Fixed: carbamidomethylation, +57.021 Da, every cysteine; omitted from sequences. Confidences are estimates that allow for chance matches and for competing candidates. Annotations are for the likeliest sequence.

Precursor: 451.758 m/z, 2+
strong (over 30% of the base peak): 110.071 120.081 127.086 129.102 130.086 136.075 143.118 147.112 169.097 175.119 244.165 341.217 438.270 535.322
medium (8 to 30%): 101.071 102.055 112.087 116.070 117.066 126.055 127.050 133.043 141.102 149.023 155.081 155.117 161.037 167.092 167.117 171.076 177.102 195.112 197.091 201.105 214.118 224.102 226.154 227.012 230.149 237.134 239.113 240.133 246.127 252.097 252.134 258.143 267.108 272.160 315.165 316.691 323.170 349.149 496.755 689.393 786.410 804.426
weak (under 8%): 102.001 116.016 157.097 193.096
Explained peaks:
ion	m/z
y1	147.112
y2	244.165
y3	341.217
y4	438.270
y5	535.322
y6++	316.691
y7	689.393
b2	214.118
y1-H2O	129.102
y1-NH3	130.086
y2-H2O	226.154
y8-NH3	786.410
b2-NH3	197.091
int(GPP)	252.134
Possible identities:
1. VNGPPPPPK (0.99)
Explained intensity: 36%
Precursor neutral mass: 901.501 Da

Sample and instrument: This sample is of Rattus norvegicus origin. Conditions of this sample: method: nanoLC-MS/MS, data-dependent acquisition, label-free. Proteins were subjected to digestion with trypsin.